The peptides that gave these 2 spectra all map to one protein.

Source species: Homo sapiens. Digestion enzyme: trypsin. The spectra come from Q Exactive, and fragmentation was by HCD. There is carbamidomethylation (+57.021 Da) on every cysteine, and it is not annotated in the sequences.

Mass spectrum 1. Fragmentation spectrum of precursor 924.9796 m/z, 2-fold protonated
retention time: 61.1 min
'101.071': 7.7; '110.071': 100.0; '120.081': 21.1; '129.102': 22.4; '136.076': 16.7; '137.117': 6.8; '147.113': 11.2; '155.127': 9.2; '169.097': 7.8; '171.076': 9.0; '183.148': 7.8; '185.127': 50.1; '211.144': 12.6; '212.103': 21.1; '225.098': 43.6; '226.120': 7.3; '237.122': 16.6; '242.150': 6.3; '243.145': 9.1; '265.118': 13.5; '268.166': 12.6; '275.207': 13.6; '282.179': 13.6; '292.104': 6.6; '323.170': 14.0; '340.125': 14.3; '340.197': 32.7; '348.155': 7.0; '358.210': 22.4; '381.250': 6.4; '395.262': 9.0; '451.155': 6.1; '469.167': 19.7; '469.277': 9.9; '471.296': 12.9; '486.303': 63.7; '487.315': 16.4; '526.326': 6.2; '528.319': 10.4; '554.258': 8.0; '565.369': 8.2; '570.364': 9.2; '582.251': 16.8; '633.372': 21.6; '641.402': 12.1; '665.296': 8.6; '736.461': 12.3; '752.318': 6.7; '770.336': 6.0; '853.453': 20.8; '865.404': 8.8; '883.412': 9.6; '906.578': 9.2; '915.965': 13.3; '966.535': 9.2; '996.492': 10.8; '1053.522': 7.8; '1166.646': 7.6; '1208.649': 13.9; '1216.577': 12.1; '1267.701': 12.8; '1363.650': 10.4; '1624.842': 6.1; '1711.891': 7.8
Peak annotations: y1 (147.113), y2 (275.207), y4 (486.303), y5 (633.372), y7 (853.453), y8 (966.535), y10 (1166.646), y11 (1267.701), y14 (1624.842), y15 (1711.891), b2 (225.098), b3 (340.125), b4 (469.167), b5 (582.251), b7 (770.336), b8 (883.412), b9 (996.492), b10 (1053.522), b11 (1216.577), b12 (1363.650), y1-H2O (129.102), y4-NH3 (469.277), b4-H2O (451.155), b6-H2O (665.296), b7-H2O (752.318), b8-H2O (865.404), a5 (554.258), precursor-H2O²⁺ (915.965), PN internal (212.103), NK internal (243.145), PNK internal (340.197), Imm-H (110.071), Imm-F (120.081), Imm-Y (136.076)
Possible peptides:
1. HSDELTSLLGYFPNKK (firm, 99%)

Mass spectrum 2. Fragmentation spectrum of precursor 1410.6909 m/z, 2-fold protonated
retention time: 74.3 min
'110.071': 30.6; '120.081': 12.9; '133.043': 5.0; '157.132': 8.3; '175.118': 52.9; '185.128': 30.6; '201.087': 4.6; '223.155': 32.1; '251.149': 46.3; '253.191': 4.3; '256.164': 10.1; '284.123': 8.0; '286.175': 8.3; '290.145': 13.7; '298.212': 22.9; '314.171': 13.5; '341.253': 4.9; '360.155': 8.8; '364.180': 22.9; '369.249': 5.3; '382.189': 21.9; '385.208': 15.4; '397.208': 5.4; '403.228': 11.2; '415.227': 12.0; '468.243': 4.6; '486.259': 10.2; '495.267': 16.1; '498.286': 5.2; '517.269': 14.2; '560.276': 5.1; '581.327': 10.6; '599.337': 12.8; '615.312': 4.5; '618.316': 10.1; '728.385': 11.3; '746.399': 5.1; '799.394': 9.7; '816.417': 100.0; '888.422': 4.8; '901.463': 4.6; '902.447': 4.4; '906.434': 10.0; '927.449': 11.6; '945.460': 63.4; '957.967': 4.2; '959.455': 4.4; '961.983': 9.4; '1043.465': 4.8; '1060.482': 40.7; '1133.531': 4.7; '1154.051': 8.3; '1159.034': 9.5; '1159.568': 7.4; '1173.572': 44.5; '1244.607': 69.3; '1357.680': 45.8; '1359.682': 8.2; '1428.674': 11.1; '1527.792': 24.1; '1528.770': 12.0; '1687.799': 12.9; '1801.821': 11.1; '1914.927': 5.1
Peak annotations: y1 (175.118), y2 (290.145), y3 (403.228), y4 (517.269), y5 (618.316), y7 (816.417), y8 (945.460), y9 (1060.482), y10 (1173.572), y11 (1244.607), y12 (1357.680), y14 (1527.792), y15 (1687.799), y17 (1914.927), y17²⁺ (957.967), b2 (185.128), b3 (298.212), b4 (369.249), b5 (498.286), b6 (599.337), b7 (746.399), b8 (906.434), y7-NH3 (799.394), y8-H2O (927.449), y9-NH3 (1043.465), b6-H2O (581.327), b7-H2O (728.385), b8-H2O (888.422), a2 (157.132), a4 (341.253), AE internal (201.087), ALA internal (256.164), LAE internal (314.171), ALAE internal (385.208), Imm-F (120.081), Imm-C(cam) (133.043)
Possible peptides:
1. LALAETFCLNCGIIALDEPTTNLDR (good, 90%)

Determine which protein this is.
DNA repair protein RAD50 (RAD50, Q92878).

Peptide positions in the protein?
HSDELTSLLGYFPNKK (559-574), LALAETFCLNCGIIALDEPTTNLDR (1215-1239).

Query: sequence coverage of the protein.
They cover 41 of 1312 residues (3%).